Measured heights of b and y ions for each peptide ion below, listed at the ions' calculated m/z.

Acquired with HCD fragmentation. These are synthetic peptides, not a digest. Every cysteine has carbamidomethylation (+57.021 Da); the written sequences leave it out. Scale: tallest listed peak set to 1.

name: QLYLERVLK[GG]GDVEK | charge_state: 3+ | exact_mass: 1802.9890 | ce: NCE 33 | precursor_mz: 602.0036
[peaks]
m/z 1015.594 I 0.06 = b8
m/z 902.494 I 0.10 = y7
m/z 838.473 I 0.13 = y13++
m/z 789.410 I 0.19 = y6
m/z 781.930 I 1.00 = y12++
m/z 700.399 I 0.67 = y11++
m/z 643.857 I 0.49 = y10++
m/z 579.336 I 0.13 = y9++
m/z 547.272 I 0.26 = y5
m/z 375.224 I 0.15 = y3
m/z 276.155 I 0.14 = y2
m/z 242.150 I 0.11 = b2
m/z 147.113 I 0.35 = y1

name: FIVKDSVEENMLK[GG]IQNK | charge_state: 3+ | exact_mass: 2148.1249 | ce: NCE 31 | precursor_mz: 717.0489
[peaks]
m/z 1405.703 I 0.06 = b12
m/z 1292.619 I 0.08 = b11
m/z 1231.646 I 0.06 = y9
m/z 1161.579 I 0.32 = b10
m/z 1102.604 I 0.12 = y8
m/z 1047.536 I 0.30 = b9
m/z 1002.017 I 0.03 = b16++
m/z 1001.536 I 0.06 = y16++
m/z 988.561 I 0.26 = y7
m/z 944.993 I 0.28 = y15++
m/z 918.493 I 0.22 = b8
m/z 895.459 I 0.14 = y14++
m/z 880.966 I 0.04 = b14++
m/z 857.520 I 0.75 = y6
m/z 824.424 I 0.06 = b13++
m/z 789.451 I 0.21 = b7
m/z 744.436 I 1.00 = y5
m/z 690.382 I 0.12 = b6
m/z 680.848 I 0.06 = y10++
m/z 646.813 I 0.11 = b11++
m/z 603.350 I 0.08 = b5
m/z 581.293 I 0.21 = b10++
m/z 551.805 I 0.06 = y8++
m/z 524.271 I 0.12 = b9++
m/z 502.298 I 0.71 = y4
m/z 494.784 I 0.09 = y7++
m/z 459.750 I 0.04 = b8++
m/z 429.264 I 0.18 = y6++
m/z 389.214 I 0.28 = y3
m/z 372.722 I 0.07 = y5++
m/z 360.228 I 0.09 = b3
m/z 261.160 I 0.88 = b2
m/z 147.113 I 0.18 = y1

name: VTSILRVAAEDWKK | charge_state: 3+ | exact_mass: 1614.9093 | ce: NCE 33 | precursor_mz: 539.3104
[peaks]
m/z 946.499 I 0.01 = y8
m/z 847.431 I 0.01 = y7
m/z 776.394 I 0.03 = y6
m/z 758.928 I 0.66 = y13++
m/z 708.404 I 1.00 = y12++
m/z 705.357 I 0.02 = y5
m/z 664.888 I 0.10 = y11++
m/z 608.346 I 0.11 = y10++
m/z 576.314 I 0.03 = y4
m/z 551.804 I 0.02 = y9++
m/z 461.287 I 0.17 = y3
m/z 275.208 I 0.09 = y2
m/z 201.123 I 0.21 = b2
m/z 147.113 I 0.13 = y1

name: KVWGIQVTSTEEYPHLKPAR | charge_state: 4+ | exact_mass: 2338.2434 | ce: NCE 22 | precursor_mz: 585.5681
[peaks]
m/z 999.562 I 0.03 = b9
m/z 912.530 I 0.06 = b8
m/z 878.455 I 0.01 = y15++
m/z 818.500 I 0.02 = y7
m/z 814.426 I 0.25 = y14++
m/z 811.482 I 0.24 = b7
m/z 764.891 I 0.73 = y13++
m/z 761.383 I 0.01 = b13++
m/z 714.367 I 1.00 = y12++
m/z 712.414 I 0.33 = b6
m/z 704.701 I 0.03 = y18+++
m/z 679.851 I 0.01 = b12++
m/z 670.852 I 0.53 = y11++
m/z 642.674 I 0.01 = y17+++
m/z 620.328 I 0.37 = y10++
m/z 615.330 I 0.02 = b11++
m/z 585.972 I 0.28 = y15+++
m/z 584.355 I 0.24 = b5
m/z 555.806 I 0.23 = y9++
m/z 550.809 I 0.01 = b10++
m/z 543.286 I 0.05 = y14+++
m/z 510.263 I 0.18 = y13+++
m/z 500.285 I 0.02 = b9++
m/z 491.285 I 0.22 = y8++
m/z 476.581 I 0.11 = y12+++
m/z 471.271 I 0.03 = b4
m/z 456.769 I 0.31 = b8++
m/z 447.570 I 0.08 = y11+++
m/z 414.250 I 0.04 = b3
m/z 409.753 I 0.04 = y7++
m/z 406.245 I 0.15 = b7++
m/z 356.711 I 0.23 = b6++
m/z 343.209 I 0.03 = y3
m/z 228.171 I 0.02 = b2